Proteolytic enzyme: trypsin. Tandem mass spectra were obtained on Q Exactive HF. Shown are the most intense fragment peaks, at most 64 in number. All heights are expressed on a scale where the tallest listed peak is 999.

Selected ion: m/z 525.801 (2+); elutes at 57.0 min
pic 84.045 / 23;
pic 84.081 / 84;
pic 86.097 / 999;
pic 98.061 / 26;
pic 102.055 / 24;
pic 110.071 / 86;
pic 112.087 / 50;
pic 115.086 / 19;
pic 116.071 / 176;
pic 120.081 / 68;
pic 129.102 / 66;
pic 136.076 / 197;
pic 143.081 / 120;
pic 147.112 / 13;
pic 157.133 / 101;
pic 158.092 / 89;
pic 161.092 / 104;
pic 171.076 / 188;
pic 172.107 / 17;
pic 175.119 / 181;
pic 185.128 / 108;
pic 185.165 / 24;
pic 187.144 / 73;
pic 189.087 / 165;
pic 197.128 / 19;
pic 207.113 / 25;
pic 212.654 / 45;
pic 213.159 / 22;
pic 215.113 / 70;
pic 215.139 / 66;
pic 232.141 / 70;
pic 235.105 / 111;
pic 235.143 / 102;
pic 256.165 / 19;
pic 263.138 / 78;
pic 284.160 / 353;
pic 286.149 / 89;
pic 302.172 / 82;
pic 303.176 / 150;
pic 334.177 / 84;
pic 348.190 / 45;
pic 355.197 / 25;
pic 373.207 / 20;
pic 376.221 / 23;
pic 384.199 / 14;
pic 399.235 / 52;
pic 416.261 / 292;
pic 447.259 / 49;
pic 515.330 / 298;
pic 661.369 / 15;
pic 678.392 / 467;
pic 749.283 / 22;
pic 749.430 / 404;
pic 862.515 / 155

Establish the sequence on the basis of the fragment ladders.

Precursor m/z 525.801 at 2+ works out to 1049.587 Da neutral mass.

We read the y series from the C-terminus, starting from water plus a proton (19.018):
y1 175.119: +156.101 = R
y2 232.141: +57.022 = G
y3 303.176: +71.035 = A
y4 416.261: +113.085 = L/I
y5 515.330: +99.069 = V
y6 678.392: +163.062 = Y
y7 749.430: +71.038 = A
y8 862.515: +113.085 = L/I
MH+ exceeds the last y ion by 188.08, corresponding to a gap that may be G + M, or S + T (this step gives no order)

Here is the b series, read from the N-terminus and starting from a proton (1.007):
b2 189.087: +188.080 = a gap that may be G + M, or S + T (this step gives no order)
b3 302.172: +113.085 = L/I
b4 373.207: +71.035 = A

These singly charged ions give only part of the sequence: [gap 188.080]LAYVLAGR. Mass does not tell L from I, so L stands for either.

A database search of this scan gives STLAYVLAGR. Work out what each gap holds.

The gap of 188.080 is ST, calculated 188.080.
The whole peptide comes to 1049.587 Da, against 1049.587 measured.

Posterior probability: 0.99
Assigned peaks: y1 175.119, y2 232.141, y3 303.176, y4 416.261, y5 515.330, y6 678.392, y7 749.430, y8 862.515, b2 189.087, b3 302.172, b4 373.207, y1-NH3 158.092, y2-NH3 215.113, y3-NH3 286.149, y4-NH3 399.235, y6-NH3 661.369, b2-H2O 171.076, b3-H2O 284.160, b4-H2O 355.197, a2 161.092, internal LA-CO 157.133, internal LA 185.128, internal VL-CO 185.165, internal TL-CO 187.144, internal TL-H2O 197.128, internal AY-CO 207.113, internal VL 213.159, internal TL 215.139, internal AY 235.105, internal YV-CO 235.143, internal YV 263.138, internal AYV 334.177, internal LAY 348.190, internal YVL 376.221, internal LAYV 447.259, imm L/I 86.097, imm R-NH3 112.087, imm Y 136.076